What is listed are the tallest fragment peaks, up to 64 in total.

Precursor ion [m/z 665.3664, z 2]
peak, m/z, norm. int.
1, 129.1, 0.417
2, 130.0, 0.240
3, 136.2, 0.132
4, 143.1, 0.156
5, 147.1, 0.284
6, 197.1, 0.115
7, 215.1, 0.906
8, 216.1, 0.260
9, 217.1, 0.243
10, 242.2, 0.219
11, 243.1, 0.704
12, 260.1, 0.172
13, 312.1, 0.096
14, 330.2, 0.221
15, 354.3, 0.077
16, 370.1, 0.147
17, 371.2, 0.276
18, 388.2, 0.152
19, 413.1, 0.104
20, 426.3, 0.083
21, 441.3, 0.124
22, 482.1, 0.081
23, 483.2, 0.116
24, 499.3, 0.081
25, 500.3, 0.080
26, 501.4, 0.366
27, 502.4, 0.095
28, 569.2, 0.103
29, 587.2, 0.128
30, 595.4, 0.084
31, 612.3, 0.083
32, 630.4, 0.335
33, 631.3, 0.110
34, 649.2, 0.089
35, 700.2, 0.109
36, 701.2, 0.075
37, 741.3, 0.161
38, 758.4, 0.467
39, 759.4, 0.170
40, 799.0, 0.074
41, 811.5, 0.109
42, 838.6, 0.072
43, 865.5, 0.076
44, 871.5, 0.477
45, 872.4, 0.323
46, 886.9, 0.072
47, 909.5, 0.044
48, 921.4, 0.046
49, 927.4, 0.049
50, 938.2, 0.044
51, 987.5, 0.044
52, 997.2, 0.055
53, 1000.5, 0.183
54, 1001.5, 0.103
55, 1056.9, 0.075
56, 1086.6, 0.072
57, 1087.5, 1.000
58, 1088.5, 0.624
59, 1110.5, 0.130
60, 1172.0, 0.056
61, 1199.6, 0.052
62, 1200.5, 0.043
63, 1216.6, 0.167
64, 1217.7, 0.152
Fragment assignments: 147.1 y_1 +K; 260.1 y_2 +L; 388.2 y_3 +Q; 501.4 y_4 +L; 630.4 y_5 +E; 758.4 y_6 +Q; 871.5 y_7 +L; 1000.5 y_8 +E; 1087.5 y_9 +S; 1216.6 y_10 +E; 243.1 b_2 +LE; 330.2 b_3 +S; 700.2 b_6 +ELQ; 129.1 y_1-H2O; 242.2 y_2-H2O; 371.2 y_3-NH3; 483.2 y_4-H2O; 612.3 y_5-H2O; 741.3 y_6-NH3; 1199.6 y_10-NH3; 312.1 b_3-H2O; 441.3 b_4-H2O; 215.1 a_2; 502.4 y_4 iso1; 631.3 y_5 iso1; 759.4 y_6 iso1; 872.4 y_7 iso1; 1001.5 y_8 iso1; 1088.5 y_9 iso1; 1200.5 y_10-NH3 iso1; 1217.7 y_10 iso1
Match: LESELQELQLK (99%)
Modifications: none; Molecular formula: C58H100N14O21; Calculated mass: 1328.7187 Da; Precursor mass error: -0.4 ppm; Share of listed intensity explained: 73%; From protein: Epidermal growth factor receptor substrate 15 isoform X1 (eps15.S, A0A8J0V6Y6); Location: 446-456; Species: Xenopus laevis; Precursor neutral mass: 1328.718 Da; Residues the ladder does not order: none

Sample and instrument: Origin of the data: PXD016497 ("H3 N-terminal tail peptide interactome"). The material is from Xenopus laevis. Conditions of this sample: material: egg extract; extract: biotinylated H3.3 N-terminal tail peptide pull-down, streptavidin beads. Proteolysis: trypsin. Fragmentation: HCD; instrument: Orbitrap Fusion. Fragments were measured at unit resolution, so match them within 0.5 m/z.